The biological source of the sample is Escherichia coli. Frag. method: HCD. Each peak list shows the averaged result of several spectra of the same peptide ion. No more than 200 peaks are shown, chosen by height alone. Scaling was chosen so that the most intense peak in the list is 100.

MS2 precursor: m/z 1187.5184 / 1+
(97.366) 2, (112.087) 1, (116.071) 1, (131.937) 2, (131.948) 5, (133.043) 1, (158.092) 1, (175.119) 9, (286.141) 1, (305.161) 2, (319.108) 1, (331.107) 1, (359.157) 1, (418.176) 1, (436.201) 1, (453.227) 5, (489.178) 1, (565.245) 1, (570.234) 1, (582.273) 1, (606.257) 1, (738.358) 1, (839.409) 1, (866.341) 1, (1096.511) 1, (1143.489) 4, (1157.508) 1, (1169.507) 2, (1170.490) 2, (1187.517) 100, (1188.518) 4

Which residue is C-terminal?
Arginine, written R.

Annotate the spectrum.
175.119 = y1 +R; 453.227 = y3 +MF; 582.273 = y4 +E; 738.358 = y6 +GV; 839.409 = y7 +T; 606.257 = b6; 866.341 = b8 +EM; 489.178 = b5-H2O; 1169.507 = prec-H2O; 1170.490 = prec-NH3; 1187.517 = prec; 286.141 = internal GVE; 319.108 = internal C(+57.02)TG; 418.176 = internal C(+57.02)TGV; 112.087 = immonium R-NH3; 133.043 = immonium C(cam); 1188.518 = prec isotope

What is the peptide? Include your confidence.
- STC(+57.02)TGVEMFR (0.99)

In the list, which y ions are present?
y1, y3, y4, y6 and y7.

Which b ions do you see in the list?
b6 and b8.

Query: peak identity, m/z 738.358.
The signal at m/z 738.358 corresponds to y6, namely the last 6 residues (GVEMFR), charge 1+.